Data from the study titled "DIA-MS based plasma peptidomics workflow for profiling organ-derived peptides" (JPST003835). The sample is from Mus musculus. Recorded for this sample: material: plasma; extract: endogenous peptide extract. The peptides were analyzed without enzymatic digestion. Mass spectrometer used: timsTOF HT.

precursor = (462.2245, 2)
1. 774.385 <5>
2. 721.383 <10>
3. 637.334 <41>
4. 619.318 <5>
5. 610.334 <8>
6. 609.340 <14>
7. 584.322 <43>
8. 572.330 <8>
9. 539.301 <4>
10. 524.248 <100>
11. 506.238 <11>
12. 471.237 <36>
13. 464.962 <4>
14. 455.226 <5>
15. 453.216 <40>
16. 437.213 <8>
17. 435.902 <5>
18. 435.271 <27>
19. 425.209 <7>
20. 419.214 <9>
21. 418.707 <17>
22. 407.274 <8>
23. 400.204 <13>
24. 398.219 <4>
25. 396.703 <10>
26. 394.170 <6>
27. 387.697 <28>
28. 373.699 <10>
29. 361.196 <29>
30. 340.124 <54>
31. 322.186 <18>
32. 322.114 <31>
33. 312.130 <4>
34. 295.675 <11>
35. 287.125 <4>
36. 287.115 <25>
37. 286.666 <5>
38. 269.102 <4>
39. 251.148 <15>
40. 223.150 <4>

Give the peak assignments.
251.148 [internal HL], 287.115 [y2], 312.130 [a3], 322.114 [b3-H2O], 322.186 [internal HLA], 340.124 [b3], 361.196 [y6++], 387.697 [b7++], 400.204 [y3], 418.707 [y7++], 435.271 [internal HLAL], 437.213 [internal DHLA], 453.216 [b4], 471.237 [y4], 506.238 [b5-H2O], 524.248 [b5], 584.322 [y5], 619.318 [b6-H2O], 637.334 [b6], 721.383 [y6], 774.385 [b7]

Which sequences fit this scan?
SDHLALHM (confidence 99%)

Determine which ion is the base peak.
m/z 524.248 = b5; the first 5 residues (SDHLA), charge 1+.

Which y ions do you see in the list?
y2, y3, y4, y5, y6 and y7.

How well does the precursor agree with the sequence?
We calculate m/z 462.2238, so the error is +1.5 ppm.